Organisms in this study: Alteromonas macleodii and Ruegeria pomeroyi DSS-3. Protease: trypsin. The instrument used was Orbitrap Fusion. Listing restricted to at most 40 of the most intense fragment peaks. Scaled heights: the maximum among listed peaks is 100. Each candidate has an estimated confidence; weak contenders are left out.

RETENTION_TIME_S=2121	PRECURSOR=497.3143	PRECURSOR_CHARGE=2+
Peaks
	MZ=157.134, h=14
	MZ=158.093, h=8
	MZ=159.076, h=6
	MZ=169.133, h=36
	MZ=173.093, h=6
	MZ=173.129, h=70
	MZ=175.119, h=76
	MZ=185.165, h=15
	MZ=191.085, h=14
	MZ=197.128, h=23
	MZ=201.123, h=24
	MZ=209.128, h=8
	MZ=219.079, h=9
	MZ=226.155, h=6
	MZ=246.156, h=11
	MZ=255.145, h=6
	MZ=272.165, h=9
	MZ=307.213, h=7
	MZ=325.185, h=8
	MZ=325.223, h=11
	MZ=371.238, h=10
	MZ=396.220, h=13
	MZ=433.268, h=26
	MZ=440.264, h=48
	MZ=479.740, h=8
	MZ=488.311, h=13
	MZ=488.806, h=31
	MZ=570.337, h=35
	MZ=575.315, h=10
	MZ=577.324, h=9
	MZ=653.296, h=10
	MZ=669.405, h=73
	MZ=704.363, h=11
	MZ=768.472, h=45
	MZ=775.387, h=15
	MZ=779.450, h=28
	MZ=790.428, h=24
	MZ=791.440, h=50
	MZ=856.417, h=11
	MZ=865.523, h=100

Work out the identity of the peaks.
158.093 y1-NH3; 169.133 internal-PV-CO; 175.119 y1; 197.128 internal-PV; 209.128 b2-NH3; 226.155 b2; 307.213 b3-H2O; 325.185 internal-QPV; 325.223 b3; 371.238 y3; 433.268 y8++; 488.311 prec-H2O++; 488.806 prec-NH3++; 570.337 y5; 669.405 y6; 768.472 y7; 865.523 y8

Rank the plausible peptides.
KPVVAQPVR
Conf.: almost certain

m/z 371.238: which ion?
The peak at m/z 371.238 belongs to y3, i.e. the last 3 residues (PVR), charge 1+.